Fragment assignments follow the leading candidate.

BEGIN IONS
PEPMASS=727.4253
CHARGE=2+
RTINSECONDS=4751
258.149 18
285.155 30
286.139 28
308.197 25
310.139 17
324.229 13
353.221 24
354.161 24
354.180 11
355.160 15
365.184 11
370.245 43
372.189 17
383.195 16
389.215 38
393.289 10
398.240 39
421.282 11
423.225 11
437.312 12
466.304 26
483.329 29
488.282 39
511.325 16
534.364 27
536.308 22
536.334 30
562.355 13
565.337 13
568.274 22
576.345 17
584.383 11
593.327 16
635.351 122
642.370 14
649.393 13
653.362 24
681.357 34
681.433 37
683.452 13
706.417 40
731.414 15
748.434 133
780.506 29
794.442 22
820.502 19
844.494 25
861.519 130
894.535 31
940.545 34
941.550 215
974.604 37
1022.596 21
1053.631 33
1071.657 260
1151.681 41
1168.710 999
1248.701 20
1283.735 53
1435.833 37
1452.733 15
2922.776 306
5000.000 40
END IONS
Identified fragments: y3 at 389.215, y4 at 488.282, y5 at 635.351, y6 at 748.434, y7 at 861.519, y8 at 974.604, y9 at 1071.657, y9 2+ at 536.334, y10 at 1168.710, y11 at 1283.735, y11 2+ at 642.370, b3 at 286.139, b4 at 383.195, b6 at 593.327, b7 at 706.417, y3-NH3 at 372.189, y6-NH3 at 731.414, y7-NH3 at 844.494, y10-NH3 at 1151.681, y10-NH3 2+ at 576.345, b4-H2O at 365.184, a3 at 258.149, a6 at 565.337, int(PPI) at 308.197, int(DPP) at 310.139, int(PII) at 324.229, int(PPII) at 421.282, int(IDPP) at 423.225, int(PIII) at 437.312, int(PPIII) at 534.364, int(PIIIF) at 584.383, int(PPIIIF) at 681.433, int(PIIIFV) at 683.452
First choice: GIDPPIIIFVNQK, probability 0.99
Mods: none
Molecular formula: C69H112N16O18
Calculated monoisotopic mass: 1452.8341 Da
Precursor mass error: +1.4 ppm
Cleavages seen: 9 of 12
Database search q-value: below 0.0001
Precursor neutral mass: 1452.836 Da
Order not shown by the fragments: G1-I2, N11-K13
Probably mixed in: LGNLIPGLDNAILK, 2+, precursor 725.94. Ions: b3 at 285.155, b4 at 398.240, b5 at 511.325, y9 at 940.545, y10 at 1053.631

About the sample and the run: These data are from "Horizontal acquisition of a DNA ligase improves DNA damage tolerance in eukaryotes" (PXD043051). Sample origin: Adineta vaga. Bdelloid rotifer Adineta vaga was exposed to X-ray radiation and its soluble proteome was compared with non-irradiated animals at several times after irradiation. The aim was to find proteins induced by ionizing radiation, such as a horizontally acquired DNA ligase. Conditions of this sample: material: whole animal soluble protein extract. The enzyme used for digestion was trypsin. The measurements were made on timsTOF Pro.